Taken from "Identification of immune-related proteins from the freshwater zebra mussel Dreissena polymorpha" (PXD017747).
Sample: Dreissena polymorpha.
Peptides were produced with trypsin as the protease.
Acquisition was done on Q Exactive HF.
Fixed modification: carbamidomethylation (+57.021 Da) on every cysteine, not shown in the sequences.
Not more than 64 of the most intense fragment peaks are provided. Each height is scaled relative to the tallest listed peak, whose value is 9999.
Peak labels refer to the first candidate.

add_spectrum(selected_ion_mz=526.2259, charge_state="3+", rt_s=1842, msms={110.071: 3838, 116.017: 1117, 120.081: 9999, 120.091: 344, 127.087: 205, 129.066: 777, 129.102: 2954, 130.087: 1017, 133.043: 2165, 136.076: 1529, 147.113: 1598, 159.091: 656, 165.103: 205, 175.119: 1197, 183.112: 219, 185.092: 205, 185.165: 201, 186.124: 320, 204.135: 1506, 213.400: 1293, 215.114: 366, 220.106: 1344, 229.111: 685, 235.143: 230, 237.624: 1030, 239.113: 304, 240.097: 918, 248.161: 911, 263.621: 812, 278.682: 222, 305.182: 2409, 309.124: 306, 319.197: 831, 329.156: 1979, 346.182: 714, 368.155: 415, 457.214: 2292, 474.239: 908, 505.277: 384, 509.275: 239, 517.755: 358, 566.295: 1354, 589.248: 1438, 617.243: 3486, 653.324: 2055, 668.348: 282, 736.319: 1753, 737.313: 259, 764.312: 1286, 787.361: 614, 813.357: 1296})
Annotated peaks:
- y1 +K, 147.113
- y2 +G, 204.135
- y3 +T, 305.182
- y5 +GF, 509.275
- y6 +G, 566.295
- y7 +S, 653.324
- y8 +C, 813.357
- b3 +RGD, 329.156
- b4 +Q, 457.214
- b4++, 229.111
- b5 +C, 617.243
- b5++, 309.124
- b6 +F, 764.312
- y1-H2O, 129.102
- y1-NH3, 130.087
- y2-H2O, 186.124
- b4-H2O++, 220.106
- a5, 589.248
- a6, 736.319
- imm(F), 120.081
- imm(C(cam)), 133.043
Shortlist:
- RGDQCFCSGGFTGK, 0.99
Molecular formula: C64H97N21O22S2; Monoisotopic mass: 1575.6558 Da; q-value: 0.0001; Measured neutral mass: 1575.656 Da; Residues the ladder does not order: R1-D3, G10-F11